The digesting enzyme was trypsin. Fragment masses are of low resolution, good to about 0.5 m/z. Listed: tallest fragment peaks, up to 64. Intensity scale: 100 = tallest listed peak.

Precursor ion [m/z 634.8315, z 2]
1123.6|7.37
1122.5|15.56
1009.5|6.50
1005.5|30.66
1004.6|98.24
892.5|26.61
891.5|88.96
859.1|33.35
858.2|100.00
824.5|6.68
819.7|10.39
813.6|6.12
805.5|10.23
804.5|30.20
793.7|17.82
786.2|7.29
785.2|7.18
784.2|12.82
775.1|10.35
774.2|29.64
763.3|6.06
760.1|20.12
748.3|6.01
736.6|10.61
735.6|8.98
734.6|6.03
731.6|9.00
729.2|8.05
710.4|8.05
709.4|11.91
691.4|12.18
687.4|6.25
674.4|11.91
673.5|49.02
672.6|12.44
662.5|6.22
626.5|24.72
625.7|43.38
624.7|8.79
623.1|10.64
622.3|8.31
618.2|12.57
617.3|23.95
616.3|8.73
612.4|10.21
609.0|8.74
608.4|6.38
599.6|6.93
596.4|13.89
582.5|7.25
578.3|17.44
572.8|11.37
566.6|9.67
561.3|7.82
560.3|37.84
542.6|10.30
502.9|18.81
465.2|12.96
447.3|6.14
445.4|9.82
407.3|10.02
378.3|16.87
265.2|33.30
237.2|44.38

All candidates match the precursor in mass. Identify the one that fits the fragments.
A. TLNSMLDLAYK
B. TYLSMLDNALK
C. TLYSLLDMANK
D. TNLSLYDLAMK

Option: B; peptide: TYLSMLDNALK.

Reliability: 0.99
Peak identities:
a_2	237.2
b_2	265.2
b_3	378.3
y_4	445.4
b_4-H2O	447.3
b_4	465.2
y_9++	502.9
y_5	560.3
y_5 isotope	561.3
b_5-H2O	578.3
b_5	596.4
prec-H2O++	625.7
y_6	673.5
y_6 isotope	674.4
b_6-H2O	691.4
b_6	709.4
y_7	804.5
y_7 isotope	805.5
b_7	824.5
y_8	891.5
y_8 isotope	892.5
y_9	1004.6
y_9 isotope	1005.5
b_9	1009.5
b_10	1122.5
b_10 isotope	1123.6